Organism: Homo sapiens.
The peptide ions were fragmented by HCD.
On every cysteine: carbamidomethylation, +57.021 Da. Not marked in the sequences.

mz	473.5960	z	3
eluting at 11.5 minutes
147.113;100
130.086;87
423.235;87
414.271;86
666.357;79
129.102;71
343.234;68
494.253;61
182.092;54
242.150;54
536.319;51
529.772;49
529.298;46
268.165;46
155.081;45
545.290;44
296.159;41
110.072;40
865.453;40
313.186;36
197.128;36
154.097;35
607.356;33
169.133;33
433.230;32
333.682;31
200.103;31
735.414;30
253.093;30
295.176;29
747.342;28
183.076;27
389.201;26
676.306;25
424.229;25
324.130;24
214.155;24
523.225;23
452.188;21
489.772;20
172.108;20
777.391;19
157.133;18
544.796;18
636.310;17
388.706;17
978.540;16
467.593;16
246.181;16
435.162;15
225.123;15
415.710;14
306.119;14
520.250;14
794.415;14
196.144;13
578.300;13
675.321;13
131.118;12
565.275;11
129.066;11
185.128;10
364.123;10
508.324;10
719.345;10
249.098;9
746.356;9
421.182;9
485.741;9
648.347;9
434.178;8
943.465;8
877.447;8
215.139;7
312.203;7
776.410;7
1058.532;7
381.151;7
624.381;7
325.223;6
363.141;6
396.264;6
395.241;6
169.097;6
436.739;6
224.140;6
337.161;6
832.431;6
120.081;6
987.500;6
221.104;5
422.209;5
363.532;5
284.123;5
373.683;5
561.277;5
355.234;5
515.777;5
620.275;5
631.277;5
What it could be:
#1 QAIQIAQHDAPVK, confident
Elemental formula: C62H103N19O19 | Monoisotopic mass: 1417.7678 Da | Cleavages seen: 11 of 12 | Order not shown by the fragments: Q1-A2
Peaks accounted for:
mz,ion
147.11,y1
246.18,y2
343.23,y3
414.27,y4
529.30,y5
666.36,y6
333.68,y6++
794.42,y7
865.45,y8
433.23,y8++
978.54,y9
489.77,y9++
200.10,b2
313.19,b3
129.10,y1-H2O
130.09,y1-NH3
325.22,y3-H2O
648.35,y6-H2O
776.41,y7-H2O
777.39,y7-NH3
388.71,y7-H2O++
389.20,y7-NH3++
424.23,y8-H2O++
544.80,y10-H2O++
545.29,y10-NH3++
182.09,b2-H2O
183.08,b2-NH3
295.18,b3-H2O
296.16,b3-NH3
423.24,b4-H2O
536.32,b5-H2O
607.36,b6-H2O
735.41,b7-H2O
436.74,b8-H2O++
987.50,b9-H2O
494.25,b9-H2O++
1058.53,b10-H2O
529.77,b10-H2O++
578.30,b11-H2O++
172.11,a2
467.59,precursor-H2O+++
157.13,internal AI-CO
169.10,internal AP
169.13,internal PV-CO
185.13,internal AI
197.13,internal PV
214.16,internal IQ-CO
242.15,internal IQ
253.09,internal HD
268.17,internal APV
284.12,internal DAP
324.13,internal HDA
337.16,internal AQH
355.23,internal IQI
381.15,internal QHD
421.18,internal HDAP
452.19,internal AQHD
110.07,H immonium